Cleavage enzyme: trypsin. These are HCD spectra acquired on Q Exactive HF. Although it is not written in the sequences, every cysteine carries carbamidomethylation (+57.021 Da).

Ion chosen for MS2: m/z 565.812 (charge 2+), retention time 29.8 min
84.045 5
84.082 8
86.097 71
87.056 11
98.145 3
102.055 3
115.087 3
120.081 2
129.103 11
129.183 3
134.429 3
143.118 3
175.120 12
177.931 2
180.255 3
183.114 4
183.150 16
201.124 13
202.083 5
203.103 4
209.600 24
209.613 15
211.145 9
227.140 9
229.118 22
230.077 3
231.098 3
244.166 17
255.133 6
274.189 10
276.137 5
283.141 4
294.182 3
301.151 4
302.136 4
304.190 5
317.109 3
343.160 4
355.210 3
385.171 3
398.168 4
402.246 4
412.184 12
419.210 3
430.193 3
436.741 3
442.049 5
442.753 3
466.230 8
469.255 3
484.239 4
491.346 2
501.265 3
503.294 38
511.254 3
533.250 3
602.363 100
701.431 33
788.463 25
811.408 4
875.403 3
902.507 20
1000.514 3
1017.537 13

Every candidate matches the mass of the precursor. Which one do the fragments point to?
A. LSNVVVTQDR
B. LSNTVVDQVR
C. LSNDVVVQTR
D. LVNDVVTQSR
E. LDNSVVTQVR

E, i.e. LDNSVVTQVR. Matched b and y fragment ions: 3 for A, 5 for B, 7 for C, 2 for D and 12 for E.

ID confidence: firm
Annotation: {"602.363": "y5", "86.097": "L/I immonium", "503.294": "y4", "701.431": "y6", "788.463": "y7", "229.118": "b2", "902.507": "y8", "1017.537": "y9", "201.124": "a2", "412.184": "b4-H2O", "175.120": "y1", "87.056": "N immonium", "274.189": "y2", "202.083": "int. NS", "84.045": "Q-NH3 immonium", "301.151": "int. NSV", "402.246": "y3", "283.141": "int. NSV-H2O", "343.160": "b3", "1000.514": "y9-NH3", "511.254": "b5-H2O", "230.077": "int. DN", "317.109": "int. DNS", "430.193": "b4", "442.753": "y8-H2O²⁺"}